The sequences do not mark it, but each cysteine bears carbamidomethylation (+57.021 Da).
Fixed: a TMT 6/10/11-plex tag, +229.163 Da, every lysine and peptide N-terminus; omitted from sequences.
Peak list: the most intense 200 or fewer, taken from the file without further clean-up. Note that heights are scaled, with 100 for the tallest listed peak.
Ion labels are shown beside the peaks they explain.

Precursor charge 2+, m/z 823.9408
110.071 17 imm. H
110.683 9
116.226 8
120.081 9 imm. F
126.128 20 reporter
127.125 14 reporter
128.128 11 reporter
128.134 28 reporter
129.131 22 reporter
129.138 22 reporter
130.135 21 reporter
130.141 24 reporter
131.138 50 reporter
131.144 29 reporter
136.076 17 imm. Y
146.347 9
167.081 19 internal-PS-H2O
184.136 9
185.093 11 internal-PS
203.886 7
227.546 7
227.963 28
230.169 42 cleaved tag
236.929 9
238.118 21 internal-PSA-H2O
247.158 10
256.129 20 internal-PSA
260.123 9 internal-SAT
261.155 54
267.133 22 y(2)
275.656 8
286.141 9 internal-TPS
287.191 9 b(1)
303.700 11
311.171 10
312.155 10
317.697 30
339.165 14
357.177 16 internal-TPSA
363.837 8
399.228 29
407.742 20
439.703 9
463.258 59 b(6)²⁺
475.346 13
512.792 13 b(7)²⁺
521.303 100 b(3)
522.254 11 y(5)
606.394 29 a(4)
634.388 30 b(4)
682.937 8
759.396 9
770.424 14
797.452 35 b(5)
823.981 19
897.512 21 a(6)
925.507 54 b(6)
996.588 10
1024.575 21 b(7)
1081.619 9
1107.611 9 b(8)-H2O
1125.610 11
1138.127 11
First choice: GPHIYQVTPSATF
Certainty: very strong, 99%
Also possible: nothing close
Mods: only the fixed ones; Calculated mass: 1645.8667 Da; Precursor error: +0.2 ppm; Matched intensity: 68%; Cleavages seen: 8 of 12; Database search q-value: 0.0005; From protein: Proteasome subunit alpha type-1 (Prosalpha6, P12881); Species: Drosophila melanogaster

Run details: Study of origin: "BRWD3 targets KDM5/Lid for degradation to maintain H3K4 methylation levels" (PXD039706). The sample material stems from Drosophila melanogaster. Sample conditions: material: embryos; time: 18-24 h after egg laying; extract: anti-HA immunoprecipitation; mixed conditions: BRWD3-HA IP and Oregon-R control IP, 3 replicates each. The sample was digested using trypsin. MS2 spectra: HCD, acquired on Orbitrap Fusion.